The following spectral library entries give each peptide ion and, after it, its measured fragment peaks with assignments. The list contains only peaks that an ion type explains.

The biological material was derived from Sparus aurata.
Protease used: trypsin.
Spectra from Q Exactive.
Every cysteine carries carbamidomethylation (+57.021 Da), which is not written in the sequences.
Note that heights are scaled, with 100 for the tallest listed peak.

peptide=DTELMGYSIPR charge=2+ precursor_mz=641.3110
102.055 16 immonium E
104.053 6 immonium M
136.075 8 immonium Y
175.119 11 y1
189.086 19 a2
199.071 45 b2-H2O
215.139 7 internal-EL-CO
217.082 20 b2
231.097 5 internal-TE
243.133 11 internal-EL
255.144 20 y2-NH3
272.171 27 y2
328.113 58 b3-H2O
346.124 31 b3
385.256 5 y3
459.207 9 b4
472.286 18 y4
635.350 9 y5
692.371 100 y6
823.410 62 y7
936.494 23 y8
1065.545 5 y9
P(correct): 99%

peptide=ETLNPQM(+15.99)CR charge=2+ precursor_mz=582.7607
84.045 10 immonium E-H2O
86.097 100 immonium L/I
101.071 6 immonium Q
102.055 7 a1
133.043 5 immonium C(cam)
175.119 6 y1
203.102 8 a2
213.087 31 b2-H2O
231.098 12 b2
322.152 6 y5-CH4SO++
326.171 12 b3-H2O
329.181 3 internal-TLN
335.149 6 y2
344.181 3 b3
354.151 32 y5++
418.185 4 y3-CH4SO
482.185 11 y3
546.245 4 y4-CH4SO
610.243 6 y4
643.297 52 y5-CH4SO
707.295 57 y5
757.337 9 y6-CH4SO
821.336 8 y6
870.422 5 y7-CH4SO
P(correct): 99%